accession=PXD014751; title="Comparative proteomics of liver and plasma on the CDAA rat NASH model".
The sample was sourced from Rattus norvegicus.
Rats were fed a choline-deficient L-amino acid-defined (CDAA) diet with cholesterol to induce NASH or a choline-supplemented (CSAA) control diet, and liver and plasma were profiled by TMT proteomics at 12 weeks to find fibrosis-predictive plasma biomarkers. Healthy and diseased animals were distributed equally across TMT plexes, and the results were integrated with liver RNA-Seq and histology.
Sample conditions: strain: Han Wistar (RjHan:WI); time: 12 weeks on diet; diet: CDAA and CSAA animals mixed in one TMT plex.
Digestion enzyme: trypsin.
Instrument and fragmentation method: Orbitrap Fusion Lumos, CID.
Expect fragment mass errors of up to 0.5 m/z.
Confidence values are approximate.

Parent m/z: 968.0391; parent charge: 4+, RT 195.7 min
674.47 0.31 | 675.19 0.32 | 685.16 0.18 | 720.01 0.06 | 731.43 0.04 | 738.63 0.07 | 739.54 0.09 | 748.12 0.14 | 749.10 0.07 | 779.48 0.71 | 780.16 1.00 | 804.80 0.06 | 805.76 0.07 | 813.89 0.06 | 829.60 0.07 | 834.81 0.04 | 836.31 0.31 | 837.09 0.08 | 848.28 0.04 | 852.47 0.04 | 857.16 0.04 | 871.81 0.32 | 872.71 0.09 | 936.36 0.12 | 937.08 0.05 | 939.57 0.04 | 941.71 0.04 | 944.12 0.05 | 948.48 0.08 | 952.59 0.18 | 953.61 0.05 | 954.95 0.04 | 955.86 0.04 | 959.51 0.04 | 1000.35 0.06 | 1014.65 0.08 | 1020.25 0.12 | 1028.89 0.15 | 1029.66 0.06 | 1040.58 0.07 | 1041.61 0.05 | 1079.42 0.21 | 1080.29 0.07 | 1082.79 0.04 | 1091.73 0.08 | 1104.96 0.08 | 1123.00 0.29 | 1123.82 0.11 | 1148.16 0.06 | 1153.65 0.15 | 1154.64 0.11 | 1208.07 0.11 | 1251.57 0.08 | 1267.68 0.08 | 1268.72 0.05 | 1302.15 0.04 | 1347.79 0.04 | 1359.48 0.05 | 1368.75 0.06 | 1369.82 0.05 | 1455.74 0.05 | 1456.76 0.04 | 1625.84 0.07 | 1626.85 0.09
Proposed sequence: [TMT6plex]-LTFFNSTLNTSGLSTQGEALPIPGAHRPGVVTK[TMT6plex] (very high)
Modified residues: a TMT 6/10/11-plex tag on the N-terminus and a TMT 6/10/11-plex tag on K33
Formula: C168[13C]8H284N44[15N]2O51
Explained intensity: 56%
Neutral mass: 3868.127 Da
Matched peaks: 675.19 y4 | 829.60 y6 +PG | 1347.79 y11 | 674.47 y11(2+) | 779.48 y13(2+) +PI | 836.31 y14(2+) +L | 871.81 y15(2+) +A | 936.36 y16(2+) +E | 1028.89 y18(2+) +QG | 1079.42 y19(2+) +T | 1123.00 y20(2+) +S | 1208.07 y22(2+) +GL | 1251.57 y23(2+) +S | 738.63 b4 | 852.47 b5 +N | 939.57 b6 +S | 1040.58 b7 +T | 1153.65 b8 +L | 1267.68 b9 +N | 1368.75 b10 +T | 685.16 b10(2+) | 1455.74 b11 +S | 1625.84 b13 +GL | 1014.65 b27(3+) | 1041.61 b7 13C | 1154.64 b8 13C | 1268.72 b9 13C | 1369.82 b10 13C | 1456.76 b11 13C